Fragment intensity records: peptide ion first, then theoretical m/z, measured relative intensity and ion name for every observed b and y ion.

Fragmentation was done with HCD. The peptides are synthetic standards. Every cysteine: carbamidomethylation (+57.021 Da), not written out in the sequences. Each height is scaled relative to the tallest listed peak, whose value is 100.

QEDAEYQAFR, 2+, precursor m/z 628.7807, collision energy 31
175.119 47 y(1)
258.108 23 b(2)
322.187 26 y(2)
373.135 5 b(3)
393.224 55 y(3)
407.198 6 y(6)++
444.173 2 b(4)
521.283 39 y(4)
564.751 1 y(9)++
684.346 100 y(5)
813.389 48 y(6)
884.426 53 y(7)
999.453 71 y(8)
1082.443 1 b(9)
1128.496 13 y(9)

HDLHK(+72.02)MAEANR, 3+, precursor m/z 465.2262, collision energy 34
175.119 32 y(1)
252.122 4 b(4)++
253.093 32 b(2)
289.162 15 y(2)
352.180 52 b(5)++
360.199 31 y(3)
366.177 37 b(3)
417.700 7 b(6)++
446.221 3 y(7)++
453.219 8 b(7)++
489.242 31 y(4)
503.236 37 b(4)
514.751 7 y(8)++
560.279 100 y(5)
571.293 2 y(9)++
628.806 4 y(10)++
691.319 83 y(6)
703.352 6 b(5)
891.435 31 y(7)

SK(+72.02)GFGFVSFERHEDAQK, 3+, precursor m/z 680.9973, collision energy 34
138.089 3 y(2)++
147.113 35 y(1)
275.171 9 y(2)
288.155 46 b(2)
345.177 34 b(3)
346.208 30 y(3)
398.205 5 b(7)++
461.235 14 y(4)
590.278 7 y(5)
623.794 17 y(10)++
673.328 8 y(11)++
727.337 8 y(6)
746.863 5 y(12)++
775.373 37 y(13)++
848.908 14 y(14)++
877.418 100 y(15)++
883.438 11 y(7)
1012.481 7 y(8)
1159.549 10 y(9)
1246.581 28 y(10)
1345.650 9 y(11)
1549.739 6 y(13)